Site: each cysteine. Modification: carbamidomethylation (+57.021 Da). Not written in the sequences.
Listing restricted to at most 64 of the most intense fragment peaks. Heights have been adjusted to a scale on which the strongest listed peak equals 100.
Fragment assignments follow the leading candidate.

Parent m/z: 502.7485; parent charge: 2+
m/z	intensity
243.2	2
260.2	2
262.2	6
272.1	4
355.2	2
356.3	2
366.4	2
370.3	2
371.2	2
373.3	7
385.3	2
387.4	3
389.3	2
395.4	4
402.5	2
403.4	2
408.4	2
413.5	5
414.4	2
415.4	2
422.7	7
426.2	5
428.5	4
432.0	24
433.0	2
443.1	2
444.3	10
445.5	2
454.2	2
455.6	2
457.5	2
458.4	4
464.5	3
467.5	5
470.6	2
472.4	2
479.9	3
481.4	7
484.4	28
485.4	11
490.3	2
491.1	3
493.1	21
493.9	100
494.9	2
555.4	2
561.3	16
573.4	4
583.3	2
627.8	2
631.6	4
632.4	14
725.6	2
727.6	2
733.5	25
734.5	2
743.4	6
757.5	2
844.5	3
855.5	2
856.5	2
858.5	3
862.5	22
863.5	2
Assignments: {"262.2": "y2 +DK", "561.3": "y5 +EGI", "632.4": "y6 +A", "733.5": "y7 +T", "862.5": "y8 +E", "432.0": "y8^2", "272.1": "b3 +AAE", "373.3": "b4 +T", "444.3": "b5 +A", "573.4": "b6 +E", "743.4": "b8 +GI", "858.5": "b9 +D", "844.5": "y8-H2O", "493.9": "p-H2O^2", "445.5": "b5 isotope", "734.5": "y7 isotope", "863.5": "y8 isotope"}
Best candidate: AAETAEGIDK
Probability correct: 99%
Also possible: nothing close
Modified residues: none
Formula: C41H69N11O18
Explained intensity: 58%
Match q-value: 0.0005
Protein: ATP synthase epsilon chain (atpC, P37812)
Species: Bacillus subtilis
Measured neutral mass: 1003.482 Da
Order not fixed by the main ion series: G7-I8

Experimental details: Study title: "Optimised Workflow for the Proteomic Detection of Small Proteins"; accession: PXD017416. The sample was obtained from Bacillus subtilis subsp. subtilis str. 168. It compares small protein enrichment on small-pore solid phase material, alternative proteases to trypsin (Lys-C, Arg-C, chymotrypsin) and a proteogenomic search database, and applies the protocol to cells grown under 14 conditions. Experimental condition: strain: 168 trp+; material: cells (intracellular proteins); extract: Lys-C digest; method: LTQ Orbitrap Elite, CID. Peptides were generated by digestion with trypsin. Fragmentation: CID. MS2 resolution: low (0.5 m/z tolerance).